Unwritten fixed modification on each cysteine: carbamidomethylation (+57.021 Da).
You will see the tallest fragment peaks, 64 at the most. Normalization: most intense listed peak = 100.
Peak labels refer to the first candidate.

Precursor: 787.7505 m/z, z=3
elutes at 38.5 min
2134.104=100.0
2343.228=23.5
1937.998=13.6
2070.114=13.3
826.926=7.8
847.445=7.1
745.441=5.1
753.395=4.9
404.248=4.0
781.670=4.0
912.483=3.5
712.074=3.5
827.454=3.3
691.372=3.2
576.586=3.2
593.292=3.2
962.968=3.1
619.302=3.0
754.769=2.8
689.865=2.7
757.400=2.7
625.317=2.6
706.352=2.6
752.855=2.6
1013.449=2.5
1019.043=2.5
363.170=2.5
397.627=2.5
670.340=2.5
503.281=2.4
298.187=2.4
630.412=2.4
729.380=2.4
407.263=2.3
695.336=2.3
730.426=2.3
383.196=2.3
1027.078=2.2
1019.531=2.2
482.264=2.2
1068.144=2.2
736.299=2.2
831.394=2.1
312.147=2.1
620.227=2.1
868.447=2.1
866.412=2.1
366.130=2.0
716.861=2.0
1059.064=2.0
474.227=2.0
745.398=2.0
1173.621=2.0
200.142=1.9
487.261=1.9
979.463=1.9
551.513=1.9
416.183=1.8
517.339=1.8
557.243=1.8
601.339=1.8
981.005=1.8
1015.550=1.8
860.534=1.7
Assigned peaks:
| m/z | ion |
|---|---|
| 200.142 | a(2) |
| 404.248 | y(4) |
| 503.281 | y(9)²⁺ |
| 517.339 | y(5) |
| 593.292 | b(6)-NH3 |
| 625.317 | y(11)²⁺ |
| 630.412 | y(6) |
| 691.372 | b(7)-H2O |
| 745.441 | y(7) |
| 753.395 | y(13)²⁺ |
| 826.926 | y(14)²⁺ |
| 866.412 | b(15)²⁺ |
| 1937.998 | y(17) |
| 2134.104 | y(19) |
Interpretation: QVPVDAVFQKDEM[Oxidation]IDIIGVTK 99%
PTMs: oxidation on M13; Calculated mass: 2360.2297 Da; Precursor mass error: -0.0 ppm; Matched intensity: 50%; Cleavages seen: 10 of 20; Neutral mass: 2360.230 Da; Order not fixed by the main ion series: Q1-V2, P3-V4, D5-V7, Q9-K10, D11-E12, M13-I14, G18-K21

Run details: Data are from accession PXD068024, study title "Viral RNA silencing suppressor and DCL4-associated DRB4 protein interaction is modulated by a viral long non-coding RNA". Source organism: Nicotiana benthamiana. The proteins underwent trypsin digestion.